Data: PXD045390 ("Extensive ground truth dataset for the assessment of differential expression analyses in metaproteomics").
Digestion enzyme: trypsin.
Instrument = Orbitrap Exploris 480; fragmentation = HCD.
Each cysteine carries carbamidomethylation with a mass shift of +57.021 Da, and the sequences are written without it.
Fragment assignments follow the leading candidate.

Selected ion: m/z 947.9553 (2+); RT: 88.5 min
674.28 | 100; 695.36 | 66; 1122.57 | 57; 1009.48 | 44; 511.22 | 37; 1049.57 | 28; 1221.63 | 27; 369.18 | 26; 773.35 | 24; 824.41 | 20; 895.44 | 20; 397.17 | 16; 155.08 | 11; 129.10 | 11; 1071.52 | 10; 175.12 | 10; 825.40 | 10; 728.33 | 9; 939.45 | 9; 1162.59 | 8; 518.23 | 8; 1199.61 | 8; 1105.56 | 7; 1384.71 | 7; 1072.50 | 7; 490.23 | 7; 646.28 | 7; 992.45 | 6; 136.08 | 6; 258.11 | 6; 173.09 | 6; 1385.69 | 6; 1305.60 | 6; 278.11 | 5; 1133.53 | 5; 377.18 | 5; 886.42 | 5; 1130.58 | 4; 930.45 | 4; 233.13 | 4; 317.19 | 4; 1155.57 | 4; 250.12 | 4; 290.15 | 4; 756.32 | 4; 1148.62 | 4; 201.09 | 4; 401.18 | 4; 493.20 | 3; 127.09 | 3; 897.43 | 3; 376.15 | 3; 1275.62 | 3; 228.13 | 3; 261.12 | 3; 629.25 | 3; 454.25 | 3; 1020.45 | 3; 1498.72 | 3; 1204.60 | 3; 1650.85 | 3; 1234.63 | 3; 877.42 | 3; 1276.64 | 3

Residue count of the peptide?
18 residues.

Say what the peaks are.
175.12 (y1) | 317.19 (y3) | 454.25 (y4) | 695.36 (y7) | 824.41 (y8) | 895.44 (y9) | 1009.48 (y10) | 1122.57 (y11) | 1221.63 (y12) | 397.17 (b4) | 511.22 (b5) | 674.28 (b6) | 773.35 (b7) | 886.42 (b8) | 1071.52 (b10) | 877.42 (y9-H2O) | 992.45 (y10-NH3) | 1204.60 (y12-NH3) | 493.20 (b5-H2O) | 756.32 (b7-NH3) | 369.18 (a4) | 646.28 (a6) | 939.45 (prec-NH3(2+)) | 127.09 (int(PG-CO)) | 155.08 (int(PG)) | 173.09 (int(AE-CO)) | 201.09 (int(AE)) | 228.13 (int(IN)) | 250.12 (int(NY-CO)) | 278.11 (int(NY)) | 377.18 (int(NYV)) | 136.08 (imm(Y))

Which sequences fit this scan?
1. [Gln->pyro-Glu]-QGDINYVLNAEPGSHAAR: 0.99